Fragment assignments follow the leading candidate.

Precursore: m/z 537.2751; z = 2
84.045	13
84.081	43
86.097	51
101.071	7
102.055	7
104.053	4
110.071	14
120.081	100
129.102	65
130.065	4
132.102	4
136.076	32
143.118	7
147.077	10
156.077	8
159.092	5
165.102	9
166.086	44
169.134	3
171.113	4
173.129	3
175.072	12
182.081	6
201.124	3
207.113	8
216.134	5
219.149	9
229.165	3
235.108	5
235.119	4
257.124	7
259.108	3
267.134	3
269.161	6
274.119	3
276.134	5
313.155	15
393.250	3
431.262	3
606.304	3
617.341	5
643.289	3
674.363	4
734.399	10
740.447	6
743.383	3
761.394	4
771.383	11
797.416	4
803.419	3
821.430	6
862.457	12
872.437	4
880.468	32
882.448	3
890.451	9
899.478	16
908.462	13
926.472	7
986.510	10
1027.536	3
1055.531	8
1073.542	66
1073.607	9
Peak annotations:
y(1)+: 166.086
y(2)+: 313.155
y(5)+: 643.289
y(6)+: 771.383
y(7)+: 899.478
y(8)+: 986.510
b(2)+: 175.072
b(4)+: 431.262
b(4)++: 216.134
b(5)+: 617.341
b(6)+: 674.363
b(7)+: 761.394
b(8)+: 908.462
y(7)-NH3+: 882.448
b(7)-H2O+: 743.383
b(8)-H2O+: 890.451
a(2)+: 147.077
a(8)+: 880.468
precursor+: 1073.542
imm K-NH3: 84.081
imm F: 120.081
imm W: 159.092
Leading candidate: SSKKWGSFF
Match confidence: firm
Molecular formula: C52H72N12O13 | Monoisotopic mass: 1072.5342 Da | Matched intensity: 52% | Bonds covered: 8 of 8 | Protein match: 5'-nucleotidase domain-containing protein 1 (NT5DC1, Q5TFE4) | Protein positions: 371-379 | Species: Homo sapiens

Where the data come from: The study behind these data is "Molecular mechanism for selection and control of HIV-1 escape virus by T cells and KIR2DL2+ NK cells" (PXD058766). The study's record names Homo sapiens and Human immunodeficiency virus 1. Experimental condition: strain: CD4.221-C*12:02; material: B lymphoblastoid cells; treatment: HIV-1 NL4-3 PolV472A infection; genotype: virus Pol V472A mutant; time: 3 days post infection; extract: HLA class I peptides (W6/32 immunoprecipitation); fraction: even fraction pool. Enzyme field: none; sample not digested. Run on Q Exactive HF.